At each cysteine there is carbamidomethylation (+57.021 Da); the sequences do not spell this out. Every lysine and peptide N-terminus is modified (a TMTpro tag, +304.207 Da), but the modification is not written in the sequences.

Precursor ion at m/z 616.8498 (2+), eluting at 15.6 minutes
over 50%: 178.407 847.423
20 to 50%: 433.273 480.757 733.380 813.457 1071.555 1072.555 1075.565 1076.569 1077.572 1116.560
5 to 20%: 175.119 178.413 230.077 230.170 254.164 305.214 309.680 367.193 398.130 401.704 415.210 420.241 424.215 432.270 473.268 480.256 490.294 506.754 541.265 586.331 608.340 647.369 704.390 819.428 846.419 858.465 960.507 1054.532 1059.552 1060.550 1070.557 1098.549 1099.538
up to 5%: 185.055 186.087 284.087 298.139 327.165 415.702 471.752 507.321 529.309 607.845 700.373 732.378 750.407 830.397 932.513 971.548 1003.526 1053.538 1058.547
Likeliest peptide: DLNGPGLSR
Conf.: strong, 90%
Modified residues: only the fixed ones | Elemental formula: C46[13C]7H90N14[15N]2O17 | Theoretical neutral mass: 1231.6845 Da | Cleavages seen: 7 of 8 | Taxon: Homo sapiens
Peak annotations:
- y8, 813.457
- b1, 420.241
- b4, 704.390
- b6, 858.465
- y1, 175.119
- whole tag, 305.214
- y6, 586.331
- b3, 647.369
- prec-NH3^2, 608.340
- prec-H2O^2, 607.845
- y7, 700.373
- y5, 529.309
- b7, 971.548

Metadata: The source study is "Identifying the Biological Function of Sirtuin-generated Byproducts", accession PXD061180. This sample is of Homo sapiens origin. Experimental condition: strain: HCT116; material: cell lysate; extract: soluble fraction after 48-58 °C heat gradient; multiplexed treatments: water control, O-acetyl-ADP-ribose, ADP-ribose, nicotinamide, NAD, AMP (1 mM each). The protein sample was treated with trypsin for digestion. Instrument: Orbitrap Fusion Lumos; fragmentation: HCD.